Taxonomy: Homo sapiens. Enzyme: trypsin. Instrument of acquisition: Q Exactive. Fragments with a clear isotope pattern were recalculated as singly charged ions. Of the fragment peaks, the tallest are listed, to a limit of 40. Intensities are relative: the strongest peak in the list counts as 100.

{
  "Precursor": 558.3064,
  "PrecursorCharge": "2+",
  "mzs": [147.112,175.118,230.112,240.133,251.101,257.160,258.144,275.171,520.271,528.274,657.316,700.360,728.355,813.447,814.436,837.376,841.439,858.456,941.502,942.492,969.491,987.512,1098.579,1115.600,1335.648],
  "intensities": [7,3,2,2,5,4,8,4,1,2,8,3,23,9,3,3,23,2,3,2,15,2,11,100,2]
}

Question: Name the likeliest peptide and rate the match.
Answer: RLEEEALQK
Est. probability: 99%
Other possibilities: n/a

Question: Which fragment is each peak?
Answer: 147.112 -> y1, 257.160 -> y2-18, 258.144 -> y2-17, 275.171 -> y2, 528.274 -> b4, 657.316 -> b5, 700.360 -> a6, 728.355 -> b6, 813.447 -> a7, 841.439 -> b7, 941.502 -> a8, 969.491 -> b8, 1115.600 -> precursor

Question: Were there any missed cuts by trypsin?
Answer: 1 missed, following R1.

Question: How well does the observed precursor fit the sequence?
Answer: The error is 0.0 ppm, given a calculated m/z of 558.3064.

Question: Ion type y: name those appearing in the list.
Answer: y1 and y2.

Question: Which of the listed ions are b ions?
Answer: b4, b5, b6, b7 and b8.